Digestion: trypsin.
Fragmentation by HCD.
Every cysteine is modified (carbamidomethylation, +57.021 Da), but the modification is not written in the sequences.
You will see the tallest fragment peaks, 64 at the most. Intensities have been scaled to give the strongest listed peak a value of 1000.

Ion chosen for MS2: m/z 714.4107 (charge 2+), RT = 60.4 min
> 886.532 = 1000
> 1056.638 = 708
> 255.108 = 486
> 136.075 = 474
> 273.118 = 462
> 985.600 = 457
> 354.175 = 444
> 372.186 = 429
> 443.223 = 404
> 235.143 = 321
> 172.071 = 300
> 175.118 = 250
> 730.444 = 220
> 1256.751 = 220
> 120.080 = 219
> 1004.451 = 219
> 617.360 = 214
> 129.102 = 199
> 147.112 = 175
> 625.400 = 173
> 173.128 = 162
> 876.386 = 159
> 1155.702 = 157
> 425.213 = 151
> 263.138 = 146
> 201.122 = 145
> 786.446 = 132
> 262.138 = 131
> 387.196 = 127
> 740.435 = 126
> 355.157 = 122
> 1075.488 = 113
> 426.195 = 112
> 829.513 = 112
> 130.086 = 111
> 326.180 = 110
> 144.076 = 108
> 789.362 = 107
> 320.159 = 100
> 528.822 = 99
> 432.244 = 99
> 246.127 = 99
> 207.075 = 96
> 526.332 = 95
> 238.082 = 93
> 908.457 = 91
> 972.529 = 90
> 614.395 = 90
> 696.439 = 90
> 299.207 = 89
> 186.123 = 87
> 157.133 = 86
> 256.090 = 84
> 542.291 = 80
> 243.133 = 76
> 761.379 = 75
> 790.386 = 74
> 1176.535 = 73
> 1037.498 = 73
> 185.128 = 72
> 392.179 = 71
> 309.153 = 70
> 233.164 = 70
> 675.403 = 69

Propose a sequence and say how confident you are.
(carb)-QTVAVGVIKNVEK
Posterior probability: 0.99

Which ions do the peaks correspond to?
129.102 is y1-18 | 130.086 is y1-17 | 144.076 is a1 | 147.112 is y1 | 172.071 is b1 | 173.128 is TV-28 internal | 201.122 is TV internal | 255.108 is b2-18 | 256.090 is b2-17 | 273.118 is b2 | 354.175 is b3-18 | 355.157 is b3-17 | 372.186 is b3 | 425.213 is b4-18 | 426.195 is b4-17 | 443.223 is b4 | 528.822 is y10^2 | 542.291 is b5 | 617.360 is y5 | 730.444 is y6 | 829.513 is y7 | 886.532 is y8 | 985.600 is y9 | 1056.638 is y10 | 1155.702 is y11 | 1256.751 is y12

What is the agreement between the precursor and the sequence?
The computed m/z is 714.4145; the error is therefore -5.3 ppm.

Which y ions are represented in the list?
y1, y5, y6, y7, y8, y9, y10, y11 and y12.